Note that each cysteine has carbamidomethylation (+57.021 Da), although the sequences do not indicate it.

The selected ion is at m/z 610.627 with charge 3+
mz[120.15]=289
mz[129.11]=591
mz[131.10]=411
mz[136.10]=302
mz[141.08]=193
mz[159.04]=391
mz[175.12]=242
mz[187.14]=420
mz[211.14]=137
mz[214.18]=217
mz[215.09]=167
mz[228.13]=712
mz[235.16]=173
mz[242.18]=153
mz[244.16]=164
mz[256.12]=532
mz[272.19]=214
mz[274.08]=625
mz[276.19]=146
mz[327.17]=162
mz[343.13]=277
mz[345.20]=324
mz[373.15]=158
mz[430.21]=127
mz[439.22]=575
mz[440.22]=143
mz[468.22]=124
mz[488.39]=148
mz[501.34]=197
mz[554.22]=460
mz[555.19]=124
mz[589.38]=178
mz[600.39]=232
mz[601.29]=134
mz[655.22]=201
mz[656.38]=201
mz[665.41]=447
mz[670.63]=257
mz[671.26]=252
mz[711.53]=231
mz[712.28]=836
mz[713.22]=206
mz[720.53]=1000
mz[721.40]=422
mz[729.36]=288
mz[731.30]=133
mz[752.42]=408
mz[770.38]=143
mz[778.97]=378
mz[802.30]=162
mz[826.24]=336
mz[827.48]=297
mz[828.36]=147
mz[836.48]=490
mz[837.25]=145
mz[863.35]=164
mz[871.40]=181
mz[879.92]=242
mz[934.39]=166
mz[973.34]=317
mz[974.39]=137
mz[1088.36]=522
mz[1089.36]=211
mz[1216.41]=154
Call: ASDVQIKDFNGTDYTR (secure, 99%)
Theoretical neutral mass: 1828.8592 Da | Share of listed intensity explained: 49% | Bond coverage: 15 of 15 | Neutral mass: 1828.859 Da
Fragment ions: 120.15 imm(F); 131.10 a2+; 136.10 imm(Y); 141.08 b2-H2O+; 159.04 b2+; 175.12 y1+; 274.08 b3+; 276.19 y2+; 373.15 b4+; 439.22 y3+; 440.22 y3+ iso1; 501.34 b5+; 554.22 y4+; 555.19 y4+ iso1; 655.22 y5+; 665.41 y11++; 712.28 y6+; 713.22 y6+ iso1; 729.36 y12++; 778.97 y13++; 826.24 y7+; 836.48 y14++; 879.92 y15++; 973.34 y8+; 974.39 y8+ iso1; 1088.36 y9+; 1089.36 y9+ iso1; 1216.41 y10+

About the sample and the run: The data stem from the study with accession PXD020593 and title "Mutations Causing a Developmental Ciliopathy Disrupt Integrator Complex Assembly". Organisms in this study: Drosophila melanogaster and Homo sapiens. Proteins were cut into peptides with trypsin. The instrument was Orbitrap Fusion. Fragment masses are of low resolution, good to about 0.5 m/z.